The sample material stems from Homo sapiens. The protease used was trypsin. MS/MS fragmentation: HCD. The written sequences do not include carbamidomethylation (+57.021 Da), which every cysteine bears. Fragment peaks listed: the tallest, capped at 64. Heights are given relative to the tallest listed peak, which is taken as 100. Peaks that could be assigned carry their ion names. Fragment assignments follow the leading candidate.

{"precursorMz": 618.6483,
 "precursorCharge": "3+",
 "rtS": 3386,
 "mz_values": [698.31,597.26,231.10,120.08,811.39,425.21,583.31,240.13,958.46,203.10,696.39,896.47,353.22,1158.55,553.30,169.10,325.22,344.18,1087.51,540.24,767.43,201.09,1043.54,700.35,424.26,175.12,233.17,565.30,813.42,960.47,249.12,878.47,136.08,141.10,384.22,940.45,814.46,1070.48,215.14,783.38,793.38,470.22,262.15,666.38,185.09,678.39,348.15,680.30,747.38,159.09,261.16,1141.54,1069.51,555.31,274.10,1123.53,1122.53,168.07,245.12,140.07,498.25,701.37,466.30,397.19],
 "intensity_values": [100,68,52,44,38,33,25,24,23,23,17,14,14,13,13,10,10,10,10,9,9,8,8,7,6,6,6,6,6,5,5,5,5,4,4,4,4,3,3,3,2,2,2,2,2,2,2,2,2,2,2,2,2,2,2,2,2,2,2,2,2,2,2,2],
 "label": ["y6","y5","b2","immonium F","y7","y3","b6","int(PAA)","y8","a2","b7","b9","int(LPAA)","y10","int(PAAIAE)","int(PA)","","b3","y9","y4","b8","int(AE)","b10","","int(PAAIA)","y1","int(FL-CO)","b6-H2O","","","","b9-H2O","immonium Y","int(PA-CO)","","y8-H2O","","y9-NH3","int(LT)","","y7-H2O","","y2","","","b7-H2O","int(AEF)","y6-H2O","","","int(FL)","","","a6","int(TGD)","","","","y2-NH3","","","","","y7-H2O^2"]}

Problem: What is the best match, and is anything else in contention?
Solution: TELPAAIAEFLTGDYSR (99%)

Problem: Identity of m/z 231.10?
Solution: m/z 231.10, ion b2, the first 2 residues (TE), charge 1+.

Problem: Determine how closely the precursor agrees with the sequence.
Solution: A theoretical m/z of 618.6475 puts the error at +1.3 ppm.

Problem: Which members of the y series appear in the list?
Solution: y1, y2, y3, y4, y5, y6, y7, y8, y9 and y10.

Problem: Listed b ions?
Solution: b2, b3, b6, b7, b8, b9 and b10.